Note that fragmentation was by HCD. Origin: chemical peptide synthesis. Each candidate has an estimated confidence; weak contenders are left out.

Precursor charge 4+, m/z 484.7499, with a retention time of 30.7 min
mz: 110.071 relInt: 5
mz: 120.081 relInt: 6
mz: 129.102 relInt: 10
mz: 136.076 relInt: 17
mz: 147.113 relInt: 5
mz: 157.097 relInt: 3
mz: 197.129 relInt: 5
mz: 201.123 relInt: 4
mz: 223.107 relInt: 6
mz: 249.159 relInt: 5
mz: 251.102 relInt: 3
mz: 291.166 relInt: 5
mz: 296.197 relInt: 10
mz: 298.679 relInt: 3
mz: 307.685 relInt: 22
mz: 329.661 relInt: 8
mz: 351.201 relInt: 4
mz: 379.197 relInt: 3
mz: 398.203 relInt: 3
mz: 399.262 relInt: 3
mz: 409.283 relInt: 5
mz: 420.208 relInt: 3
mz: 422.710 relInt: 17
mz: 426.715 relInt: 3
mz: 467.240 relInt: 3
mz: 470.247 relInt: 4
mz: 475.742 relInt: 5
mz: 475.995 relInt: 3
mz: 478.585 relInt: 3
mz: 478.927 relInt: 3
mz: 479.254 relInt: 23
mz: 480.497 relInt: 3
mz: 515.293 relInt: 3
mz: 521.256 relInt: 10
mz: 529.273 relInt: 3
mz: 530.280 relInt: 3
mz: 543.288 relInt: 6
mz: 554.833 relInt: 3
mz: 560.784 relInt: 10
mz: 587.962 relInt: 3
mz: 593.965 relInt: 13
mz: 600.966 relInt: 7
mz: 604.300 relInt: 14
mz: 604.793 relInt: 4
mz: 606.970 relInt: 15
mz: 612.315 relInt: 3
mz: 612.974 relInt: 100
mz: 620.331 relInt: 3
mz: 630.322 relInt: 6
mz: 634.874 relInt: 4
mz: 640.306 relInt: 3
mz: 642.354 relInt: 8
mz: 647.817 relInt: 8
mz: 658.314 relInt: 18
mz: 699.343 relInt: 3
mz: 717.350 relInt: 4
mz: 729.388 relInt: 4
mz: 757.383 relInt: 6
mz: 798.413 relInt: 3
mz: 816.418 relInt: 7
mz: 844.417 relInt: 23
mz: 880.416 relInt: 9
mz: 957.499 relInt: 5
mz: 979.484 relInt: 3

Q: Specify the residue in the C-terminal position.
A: Lysine, symbol K.

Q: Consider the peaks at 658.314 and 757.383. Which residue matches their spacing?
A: The observed gap, 99.069, agrees with the residue mass of valine (V), 99.068.

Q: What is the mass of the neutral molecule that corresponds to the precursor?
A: 1934.970 Da, obtained as 4 × (m/z − 1.00728).

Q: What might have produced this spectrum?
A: VGERSLSSYISVHTESGK [0.99]

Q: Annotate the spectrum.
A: 147.11 = y1 +K, 291.17 = y3 +SG, 420.21 = y4 +E, 521.26 = y5 +T, 658.31 = y6 +H, 329.66 = y6^2+, 757.38 = y7 +V, 379.20 = y7^2+, 844.42 = y8 +S, 422.71 = y8^2+, 957.50 = y9 +I, 479.25 = y9^2+, 560.78 = y10^2+ +Y, 604.30 = y11^2+ +S, 647.82 = y12^2+ +S, 593.97 = y16^3+, 612.97 = y17^3+ +G, 157.10 = b2 +VG, 529.27 = b5 +ERS, 642.35 = b6 +L, 729.39 = b7 +S, 816.42 = b8 +S, 979.48 = b9 +Y, 640.31 = y6-H2O, 470.25 = y9-H2O^2+, 798.41 = b8-H2O, 129.10 = a2, 480.50 = parent-NH3^4+, 201.12 = internal SL, 223.11 = internal SY-CO, 251.10 = internal SY, 110.07 = imm. H, 136.08 = imm. Y